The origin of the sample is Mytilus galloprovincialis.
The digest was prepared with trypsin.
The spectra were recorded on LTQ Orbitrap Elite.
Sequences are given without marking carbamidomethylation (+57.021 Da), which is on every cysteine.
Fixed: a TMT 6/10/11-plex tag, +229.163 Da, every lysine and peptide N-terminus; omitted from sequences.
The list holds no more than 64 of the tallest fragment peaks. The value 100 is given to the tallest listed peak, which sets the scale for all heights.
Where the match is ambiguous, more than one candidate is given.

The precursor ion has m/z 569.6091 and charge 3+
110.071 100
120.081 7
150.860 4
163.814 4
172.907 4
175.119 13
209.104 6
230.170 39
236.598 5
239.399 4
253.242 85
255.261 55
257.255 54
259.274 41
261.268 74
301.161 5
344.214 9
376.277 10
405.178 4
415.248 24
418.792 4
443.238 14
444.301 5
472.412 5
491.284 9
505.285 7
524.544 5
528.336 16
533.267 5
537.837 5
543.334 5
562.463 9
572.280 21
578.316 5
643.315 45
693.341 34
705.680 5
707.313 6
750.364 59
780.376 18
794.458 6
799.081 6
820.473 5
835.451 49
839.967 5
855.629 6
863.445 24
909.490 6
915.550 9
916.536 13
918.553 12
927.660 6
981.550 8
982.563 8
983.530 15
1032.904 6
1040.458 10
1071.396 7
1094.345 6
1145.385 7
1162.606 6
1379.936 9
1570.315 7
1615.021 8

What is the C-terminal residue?
R (arginine).

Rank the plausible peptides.
1. GGFSDGLHAEGGAM(ox)R: confident, 99%

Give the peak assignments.
110.071 immonium H | 120.081 immonium F | 175.119 y1 | 230.170 intact tag | 344.214 b2 | 443.238 y5-CH4SO | 491.284 b3 | 572.280 y6-CH4SO | 578.316 b4 | 643.315 y7-CH4SO | 693.341 b5 | 707.313 y7 | 750.364 b6 | 780.376 y8-CH4SO | 835.451 a7 | 863.445 b7